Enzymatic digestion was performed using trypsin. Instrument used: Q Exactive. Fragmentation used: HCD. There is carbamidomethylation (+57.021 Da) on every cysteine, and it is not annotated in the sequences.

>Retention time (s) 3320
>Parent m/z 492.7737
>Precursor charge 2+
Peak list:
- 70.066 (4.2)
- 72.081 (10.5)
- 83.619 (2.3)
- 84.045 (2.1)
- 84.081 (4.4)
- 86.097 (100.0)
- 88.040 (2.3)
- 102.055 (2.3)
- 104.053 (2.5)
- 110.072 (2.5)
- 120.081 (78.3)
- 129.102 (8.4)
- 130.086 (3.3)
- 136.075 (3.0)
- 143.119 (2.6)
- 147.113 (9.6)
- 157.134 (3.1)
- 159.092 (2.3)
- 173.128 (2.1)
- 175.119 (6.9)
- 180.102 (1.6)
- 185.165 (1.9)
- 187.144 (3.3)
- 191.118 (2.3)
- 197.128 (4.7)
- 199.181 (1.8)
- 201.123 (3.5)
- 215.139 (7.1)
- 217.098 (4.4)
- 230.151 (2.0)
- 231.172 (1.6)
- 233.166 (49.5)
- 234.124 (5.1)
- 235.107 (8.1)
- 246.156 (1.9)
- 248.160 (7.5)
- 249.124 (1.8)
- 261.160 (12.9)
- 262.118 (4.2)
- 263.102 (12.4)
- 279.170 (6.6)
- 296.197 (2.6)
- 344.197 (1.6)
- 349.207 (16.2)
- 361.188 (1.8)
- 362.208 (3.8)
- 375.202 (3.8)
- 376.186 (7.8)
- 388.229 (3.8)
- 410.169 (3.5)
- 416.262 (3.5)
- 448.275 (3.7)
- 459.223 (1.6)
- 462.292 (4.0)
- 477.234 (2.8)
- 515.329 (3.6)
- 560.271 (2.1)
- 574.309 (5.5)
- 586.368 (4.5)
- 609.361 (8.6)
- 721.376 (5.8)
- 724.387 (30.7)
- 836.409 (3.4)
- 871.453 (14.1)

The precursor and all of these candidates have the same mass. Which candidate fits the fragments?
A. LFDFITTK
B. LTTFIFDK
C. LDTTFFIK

Option A. For the b and y ions, the match counts are 9 for A, 3 for B and 2 for C.

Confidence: firm
Peaks accounted for: 147.113 y1; 248.160 y2; 349.207 y3; 462.292 y4; 609.361 y5; 724.387 y6; 871.453 y7; 261.160 b2; 376.186 b3; 129.102 y1-H2O; 130.086 y1-NH3; 230.151 y2-H2O; 233.166 a2; 187.144 internal IT-CO; 197.128 internal IT-H2O; 215.139 internal IT; 235.107 internal FD-CO; 263.102 internal FD; 344.197 internal FIT-H2O; 362.208 internal FIT; 410.169 internal FDF; 477.234 internal DFIT; 84.081 imm(K-NH3); 86.097 imm(L/I); 88.040 imm(D); 120.081 imm(F)